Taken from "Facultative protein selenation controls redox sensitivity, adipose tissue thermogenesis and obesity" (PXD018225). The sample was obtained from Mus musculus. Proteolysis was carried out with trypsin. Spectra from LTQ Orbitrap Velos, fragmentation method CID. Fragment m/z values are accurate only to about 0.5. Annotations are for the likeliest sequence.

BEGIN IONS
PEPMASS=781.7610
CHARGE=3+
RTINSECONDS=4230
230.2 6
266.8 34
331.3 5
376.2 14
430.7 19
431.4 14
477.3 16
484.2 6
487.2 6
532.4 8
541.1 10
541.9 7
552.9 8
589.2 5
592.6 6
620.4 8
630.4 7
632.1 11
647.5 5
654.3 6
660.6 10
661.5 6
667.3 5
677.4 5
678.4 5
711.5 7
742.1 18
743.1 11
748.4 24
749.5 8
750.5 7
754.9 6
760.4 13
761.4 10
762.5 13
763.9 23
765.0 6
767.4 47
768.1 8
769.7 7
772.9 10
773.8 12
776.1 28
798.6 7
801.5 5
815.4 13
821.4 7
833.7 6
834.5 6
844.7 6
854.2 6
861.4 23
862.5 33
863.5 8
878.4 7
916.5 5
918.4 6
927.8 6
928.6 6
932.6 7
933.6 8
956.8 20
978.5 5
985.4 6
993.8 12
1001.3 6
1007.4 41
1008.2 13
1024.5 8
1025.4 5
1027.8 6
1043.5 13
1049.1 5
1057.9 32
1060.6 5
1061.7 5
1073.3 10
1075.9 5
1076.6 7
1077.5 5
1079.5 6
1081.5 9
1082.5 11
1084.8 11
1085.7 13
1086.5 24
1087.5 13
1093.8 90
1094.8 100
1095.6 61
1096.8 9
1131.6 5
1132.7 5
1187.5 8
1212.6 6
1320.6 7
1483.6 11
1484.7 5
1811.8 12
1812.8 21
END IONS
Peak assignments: {"y(2)²⁺": 266.8, "b(1)": 331.3, "y(1)": 376.2, "y(5)²⁺ or b(7)²⁺": 431.4, "b(9)²⁺": 541.1, "b(4)": 620.4, "y(3)-NH3": 630.4, "y(9)²⁺": 632.1, "y(3)": 647.5, "y(10)²⁺": 660.6, "b(5)": 677.4, "y(11)²⁺ or b(13)²⁺": 742.1, "b(6)": 748.4, "b(6)+i": 749.5, "y(4)": 760.4, "p-H2O³⁺": 776.1, "y(12)²⁺": 798.6, "b(7) or y(5)": 861.4, "y(14)²⁺": 862.5, "y(6)": 932.6, "y(16)²⁺": 956.8, "y(17)²⁺": 1007.4, "b(8)": 1024.5, "b(8)+i": 1025.4, "y(7)-NH3": 1043.5, "y(7)": 1060.6, "b(9)": 1081.5, "y(8)": 1131.6, "b(10)": 1212.6, "b(16)": 1811.8}
Top hit: [TMT6plex]-TTGMGAIYGMAQATIDRK[TMT6plex] (near certain, 99%)
Modifications: a TMT 6/10/11-plex tag on the N-terminus and a TMT 6/10/11-plex tag on K18 | Elemental formula: C95[13C]8H173N25[15N]2O30S2 | Bond coverage: 14 of 17 | Source protein: Sphingosine-1-phosphate lyase 1 (Sgpl1, Q8R0X7) | Residues: 519-536 | Taxon: Mus musculus | Stretches of unproven order: G3-M4, I7-Y8, A13-T14